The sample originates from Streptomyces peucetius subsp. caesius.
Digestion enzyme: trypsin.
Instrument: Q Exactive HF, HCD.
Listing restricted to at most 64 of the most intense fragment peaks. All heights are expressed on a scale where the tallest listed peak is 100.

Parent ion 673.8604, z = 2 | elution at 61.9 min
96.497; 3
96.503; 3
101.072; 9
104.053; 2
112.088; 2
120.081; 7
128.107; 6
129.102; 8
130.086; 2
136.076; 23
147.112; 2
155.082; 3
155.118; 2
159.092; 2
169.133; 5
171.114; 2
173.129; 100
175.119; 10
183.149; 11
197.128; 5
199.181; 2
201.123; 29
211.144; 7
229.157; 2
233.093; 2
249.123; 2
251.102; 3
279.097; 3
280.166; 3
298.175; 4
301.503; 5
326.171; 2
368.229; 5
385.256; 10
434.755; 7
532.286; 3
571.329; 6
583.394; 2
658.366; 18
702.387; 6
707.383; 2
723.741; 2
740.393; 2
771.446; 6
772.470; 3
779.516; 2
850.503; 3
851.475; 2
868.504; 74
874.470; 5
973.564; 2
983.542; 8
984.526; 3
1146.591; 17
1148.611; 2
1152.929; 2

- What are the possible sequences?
  1. TVYDPLSWPLR | 0.99

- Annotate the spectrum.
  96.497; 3 [unassigned]
96.503; 3 [unassigned]
101.072; 9 [unassigned]
104.053; 2 [unassigned]
112.088; 2 [immonium R-NH3]
120.081; 7 [unassigned]
128.107; 6 [unassigned]
129.102; 8 [unassigned]
130.086; 2 [unassigned]
136.076; 23 [immonium Y]
147.112; 2 [unassigned]
155.082; 3 [unassigned]
155.118; 2 [unassigned]
159.092; 2 [immonium W]
169.133; 5 [unassigned]
171.114; 2 [unassigned]
173.129; 100 [a2+]
175.119; 10 [y1+]
183.149; 11 [int PL-CO]
197.128; 5 [unassigned]
199.181; 2 [unassigned]
201.123; 29 [b2+]
211.144; 7 [int PL]
229.157; 2 [unassigned]
233.093; 2 [unassigned]
249.123; 2 [unassigned]
251.102; 3 [int YD-CO]
279.097; 3 [int YD]
280.166; 3 [int PLS-H2O]
298.175; 4 [int PLS]
301.503; 5 [unassigned]
326.171; 2 [int DPL]
368.229; 5 [y3-NH3+]
385.256; 10 [y3+]
434.755; 7 [y7++]
532.286; 3 [unassigned]
571.329; 6 [y4+]
583.394; 2 [unassigned]
658.366; 18 [y5+]
702.387; 6 [unassigned]
707.383; 2 [unassigned]
723.741; 2 [unassigned]
740.393; 2 [unassigned]
771.446; 6 [y6+]
772.470; 3 [unassigned]
779.516; 2 [unassigned]
850.503; 3 [unassigned]
851.475; 2 [y7-NH3+]
868.504; 74 [y7+]
874.470; 5 [unassigned]
973.564; 2 [unassigned]
983.542; 8 [unassigned]
984.526; 3 [unassigned]
1146.591; 17 [y9+]
1148.611; 2 [unassigned]
1152.929; 2 [unassigned]

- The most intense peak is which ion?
  The signal at m/z 173.129 is annotated a2+: the first 2 residues (TV), charge 1+, minus CO.